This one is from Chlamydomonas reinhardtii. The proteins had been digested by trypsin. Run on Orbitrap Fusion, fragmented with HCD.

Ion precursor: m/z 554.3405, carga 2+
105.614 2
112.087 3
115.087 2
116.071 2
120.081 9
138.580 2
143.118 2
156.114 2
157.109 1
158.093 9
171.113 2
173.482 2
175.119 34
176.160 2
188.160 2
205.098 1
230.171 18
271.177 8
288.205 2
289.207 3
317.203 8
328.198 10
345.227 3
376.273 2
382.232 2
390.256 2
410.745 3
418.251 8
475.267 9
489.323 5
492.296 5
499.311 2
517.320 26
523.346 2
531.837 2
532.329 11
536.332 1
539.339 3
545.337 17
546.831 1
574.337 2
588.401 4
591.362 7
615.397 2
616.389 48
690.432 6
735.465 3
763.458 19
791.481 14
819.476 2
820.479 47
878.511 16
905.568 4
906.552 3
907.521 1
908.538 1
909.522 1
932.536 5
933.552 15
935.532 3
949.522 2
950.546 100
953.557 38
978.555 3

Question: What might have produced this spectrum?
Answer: [TMT6plex]-STVVFGLR (99%)

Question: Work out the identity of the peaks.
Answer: 616.389 (b4), 820.479 (b6), 175.119 (y1), 517.320 (b3), 763.458 (b5), 230.171 (whole tag), 545.337 (parent-H2O^2), 791.481 (y7), 328.198 (y3-NH3), 158.093 (y1-NH3), 475.267 (y4-NH3), 120.081 (imm F), 418.251 (b2), 317.203 (b1), 271.177 (y2-NH3), 591.362 (y5), 690.432 (y6), 489.323 (a3), 492.296 (y4), 289.207 (a1), 345.227 (y3), 735.465 (a5), 112.087 (imm R-NH3), 171.113 (int GL), 390.256 (a2), 143.118 (int GL-CO), 288.205 (y2), 499.311 (b3-H2O), 574.337 (y5-NH3), 205.098 (int FG), 157.109 (y1-H2O)

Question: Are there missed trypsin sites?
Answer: Missed sites: 0.

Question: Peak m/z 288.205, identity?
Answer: The peak at m/z 288.205 comes from y2, that is, the last 2 residues (LR), charge 1+.